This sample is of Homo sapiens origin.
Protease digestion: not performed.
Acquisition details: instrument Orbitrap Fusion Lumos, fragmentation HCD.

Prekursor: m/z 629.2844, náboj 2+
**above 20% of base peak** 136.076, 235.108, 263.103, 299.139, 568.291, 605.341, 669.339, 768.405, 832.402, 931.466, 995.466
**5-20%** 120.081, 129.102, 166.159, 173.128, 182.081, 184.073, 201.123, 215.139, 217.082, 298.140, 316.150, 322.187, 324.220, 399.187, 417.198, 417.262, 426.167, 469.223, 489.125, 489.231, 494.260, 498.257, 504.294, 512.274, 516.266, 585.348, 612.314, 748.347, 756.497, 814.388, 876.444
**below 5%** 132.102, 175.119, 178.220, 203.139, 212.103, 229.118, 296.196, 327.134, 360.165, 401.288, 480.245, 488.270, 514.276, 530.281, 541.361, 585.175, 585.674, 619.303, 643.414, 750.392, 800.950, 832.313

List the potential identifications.
DFYYTVM[+15.9949]FR
Certainty: 99%

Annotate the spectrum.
{"175.12": "y1", "322.19": "y2", "469.22": "y3", "568.29": "y4", "669.34": "y5", "832.40": "y6", "995.47": "y7", "263.10": "b2", "426.17": "b3", "504.29": "y4-CH4SO", "605.34": "y5-CH4SO", "768.41": "y6-CH4SO", "814.39": "y6-H2O", "931.47": "y7-CH4SO", "489.23": "y7-H2O 2+", "235.11": "a2", "173.13": "internal TV-CO", "201.12": "internal TV", "299.14": "internal YY-CO", "327.13": "internal YY", "120.08": "imm F", "136.08": "imm Y"}

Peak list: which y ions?
y1, y2, y3, y4, y5, y6 and y7.